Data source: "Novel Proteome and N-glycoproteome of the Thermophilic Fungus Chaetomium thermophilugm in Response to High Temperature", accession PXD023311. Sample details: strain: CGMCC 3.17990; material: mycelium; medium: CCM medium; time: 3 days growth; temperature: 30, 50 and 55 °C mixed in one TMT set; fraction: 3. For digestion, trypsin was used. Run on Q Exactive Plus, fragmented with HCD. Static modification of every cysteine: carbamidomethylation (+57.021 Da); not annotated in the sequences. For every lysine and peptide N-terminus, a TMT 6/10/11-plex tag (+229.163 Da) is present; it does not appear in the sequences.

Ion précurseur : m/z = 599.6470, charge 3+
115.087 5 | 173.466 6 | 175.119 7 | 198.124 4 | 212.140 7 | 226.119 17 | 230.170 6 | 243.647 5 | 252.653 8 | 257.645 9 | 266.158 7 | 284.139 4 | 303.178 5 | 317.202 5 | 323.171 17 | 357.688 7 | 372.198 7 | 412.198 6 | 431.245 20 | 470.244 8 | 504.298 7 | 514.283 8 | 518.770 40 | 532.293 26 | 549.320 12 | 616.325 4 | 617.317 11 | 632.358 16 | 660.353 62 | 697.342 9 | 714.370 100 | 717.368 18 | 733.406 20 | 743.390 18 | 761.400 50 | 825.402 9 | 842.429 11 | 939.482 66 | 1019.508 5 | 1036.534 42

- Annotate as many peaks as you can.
  y5 = 714.370 | y7 = 939.482 | b4 = 660.353 | b5 = 761.400 | y8 = 1036.534 | y8^2+ = 518.770 | b3 = 532.293 | b2 = 431.245 | a5 = 733.406 | b5-H2O = 743.390 | internal PPQ = 323.171 | internal PQ = 226.119 | a4 = 632.358 | y6 = 842.429 | y4 = 617.317 | y5-NH3 = 697.342 | y6-NH3 = 825.402 | y7^2+ = 470.244 | b3-H2O = 514.283 | a3 = 504.298 | y1 = 175.119 | y5^2+ = 357.688 | internal QPW = 412.198 | cleaved tag = 230.170 | b1 = 317.202 | y8-NH3 = 1019.508 | y2 = 303.178 | internal PQ-CO = 198.124 | internal PW = 284.139

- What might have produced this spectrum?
  SNTQTPPQPWQQR
Probability correct: 99%